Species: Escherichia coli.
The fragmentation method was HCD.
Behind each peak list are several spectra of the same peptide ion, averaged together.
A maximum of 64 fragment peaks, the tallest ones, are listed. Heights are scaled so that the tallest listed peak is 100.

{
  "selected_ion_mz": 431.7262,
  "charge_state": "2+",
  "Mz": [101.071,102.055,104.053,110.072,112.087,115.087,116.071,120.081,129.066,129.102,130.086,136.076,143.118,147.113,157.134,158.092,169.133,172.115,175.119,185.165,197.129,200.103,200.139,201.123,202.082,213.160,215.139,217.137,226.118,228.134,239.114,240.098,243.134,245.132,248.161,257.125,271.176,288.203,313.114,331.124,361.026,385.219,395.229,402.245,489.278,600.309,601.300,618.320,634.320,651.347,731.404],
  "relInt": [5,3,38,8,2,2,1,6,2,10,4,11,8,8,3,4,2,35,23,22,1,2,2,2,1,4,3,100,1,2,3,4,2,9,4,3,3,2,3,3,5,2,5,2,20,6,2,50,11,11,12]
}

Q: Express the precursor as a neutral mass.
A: That works out to 861.438 Da: (m/z − 1.00728) × 2.

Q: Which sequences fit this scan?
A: MIESNLR - 99%

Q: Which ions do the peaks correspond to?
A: [(175.119, "y1"), (288.203, "y2"), (402.245, "y3"), (489.278, "y4"), (618.320, "y5"), (731.404, "y6"), (245.132, "b2"), (158.092, "y1-NH3"), (271.176, "y2-NH3"), (385.219, "y3-NH3"), (600.309, "y5-H2O"), (601.300, "y5-NH3"), (217.137, "a2"), (200.139, "internal NL-CO"), (202.082, "internal SN"), (215.139, "internal IE-CO"), (228.134, "internal NL"), (243.134, "internal IE"), (313.114, "internal ESN-H2O"), (331.124, "internal ESN"), (102.055, "E immonium"), (104.053, "M immonium"), (112.087, "R-NH3 immonium")]

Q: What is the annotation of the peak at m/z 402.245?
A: The annotation at m/z 402.245 is y3, which stands for the last 3 residues (NLR), charge 1+.

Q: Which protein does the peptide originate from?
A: RNA polymerase sigma factor RpoS (rpoS, P13445), residues 94 to 100.

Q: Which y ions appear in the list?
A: y1, y2, y3, y4, y5 and y6.

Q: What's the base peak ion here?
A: For m/z 217.137, the assignment is a2: the first 2 residues (MI), charge 1+, minus CO.